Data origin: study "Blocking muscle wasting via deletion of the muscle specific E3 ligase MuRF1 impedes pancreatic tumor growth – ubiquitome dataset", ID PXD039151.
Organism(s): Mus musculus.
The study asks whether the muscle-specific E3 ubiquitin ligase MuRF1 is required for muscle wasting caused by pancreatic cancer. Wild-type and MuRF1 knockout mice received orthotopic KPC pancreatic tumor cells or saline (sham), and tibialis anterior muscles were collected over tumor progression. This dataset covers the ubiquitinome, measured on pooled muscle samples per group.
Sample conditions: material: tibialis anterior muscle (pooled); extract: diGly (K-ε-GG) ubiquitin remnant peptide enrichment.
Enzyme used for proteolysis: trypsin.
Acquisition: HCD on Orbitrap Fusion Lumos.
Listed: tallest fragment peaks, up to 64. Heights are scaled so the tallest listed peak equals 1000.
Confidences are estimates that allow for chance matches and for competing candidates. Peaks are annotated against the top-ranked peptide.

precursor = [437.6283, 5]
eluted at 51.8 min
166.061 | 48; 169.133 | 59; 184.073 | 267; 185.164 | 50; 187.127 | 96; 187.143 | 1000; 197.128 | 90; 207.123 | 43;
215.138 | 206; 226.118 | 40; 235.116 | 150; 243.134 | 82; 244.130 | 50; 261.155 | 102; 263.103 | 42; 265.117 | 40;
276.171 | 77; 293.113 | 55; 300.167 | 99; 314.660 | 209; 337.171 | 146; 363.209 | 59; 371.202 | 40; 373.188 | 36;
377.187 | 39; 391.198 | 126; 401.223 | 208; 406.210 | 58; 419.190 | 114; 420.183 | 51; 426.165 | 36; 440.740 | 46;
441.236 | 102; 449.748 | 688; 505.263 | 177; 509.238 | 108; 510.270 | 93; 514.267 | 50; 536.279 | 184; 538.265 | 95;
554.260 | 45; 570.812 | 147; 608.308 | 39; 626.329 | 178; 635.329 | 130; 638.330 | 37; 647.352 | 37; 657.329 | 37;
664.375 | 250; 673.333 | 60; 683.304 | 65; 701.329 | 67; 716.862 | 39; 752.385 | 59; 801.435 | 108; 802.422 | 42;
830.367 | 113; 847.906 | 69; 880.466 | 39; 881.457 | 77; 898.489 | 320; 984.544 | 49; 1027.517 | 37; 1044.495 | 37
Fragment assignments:
261.155,y2+
536.279,y4+
664.375,y5+
801.435,y6+
401.223,y6++
898.489,y7+
449.748,y7++
300.167,y7+++
1027.517,y8+
514.267,y8++
570.812,y9++
635.329,y10++
716.862,y11++
847.906,y13++
608.308,y14+++
657.329,y15+++
215.138,b2+
752.385,b6+
1044.495,b8+
244.130,y2-NH3+
371.202,y3-H2O+
647.352,y5-NH3+
881.457,y7-NH3+
441.236,y7-NH3++
505.263,y8-H2O++
626.329,y10-H2O++
197.128,b2-H2O+
187.143,a2+
207.123,internal PH-CO
235.116,internal PH
243.134,internal EL
263.103,internal DF
265.117,internal YE-CO
276.171,internal FK
293.113,internal YE
391.198,internal FKD
426.165,internal DFY
538.265,internal FKDF
554.260,internal KDFY
Possible peptides:
  TIFKDFYELEPHKFQNK [99%]
Molecular formula: C104H150N24O28
Precursor mass error: -0.0 ppm
Explained intensity: 73%
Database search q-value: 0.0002
Order taken from the database: T1-I2, D5-F6, F14-Q15, N16-K17